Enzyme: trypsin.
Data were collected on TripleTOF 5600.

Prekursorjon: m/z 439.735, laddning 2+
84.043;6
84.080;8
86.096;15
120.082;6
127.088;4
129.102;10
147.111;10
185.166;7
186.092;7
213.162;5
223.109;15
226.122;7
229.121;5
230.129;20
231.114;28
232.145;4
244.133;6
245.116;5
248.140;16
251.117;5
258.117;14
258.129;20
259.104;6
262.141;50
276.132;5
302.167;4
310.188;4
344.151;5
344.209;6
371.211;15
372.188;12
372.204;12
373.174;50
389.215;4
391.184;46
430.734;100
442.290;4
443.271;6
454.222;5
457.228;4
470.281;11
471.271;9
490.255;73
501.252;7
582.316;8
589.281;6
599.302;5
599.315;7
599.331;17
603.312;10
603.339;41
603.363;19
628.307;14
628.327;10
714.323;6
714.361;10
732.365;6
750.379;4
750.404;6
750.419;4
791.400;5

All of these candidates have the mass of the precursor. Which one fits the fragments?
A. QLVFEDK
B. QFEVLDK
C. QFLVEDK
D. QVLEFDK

Chosen: C (QFLVEDK). Matching b and y ions: 5 for A, 7 for B, 10 for C and 4 for D.

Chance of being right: 0.99
Matched peaks:
84.043,imm E-H2O
84.080,imm K-NH3
86.096,imm L/I
120.082,imm F
129.102,y1-H2O
147.111,y1
185.166,internal LV-CO
213.162,internal LV
244.133,y2-H2O
245.116,y2-NH3
248.140,a2
259.104,b2-NH3
262.141,y2
276.132,b2
302.167,y5++
371.211,b3-H2O
372.188,b3-NH3
373.174,y3-H2O
389.215,b3
391.184,y3
430.734,p-H2O++
457.228,internal LVED
470.281,b4-H2O
490.255,y4
599.315,b5-H2O
603.339,y5
732.365,b6
750.404,y6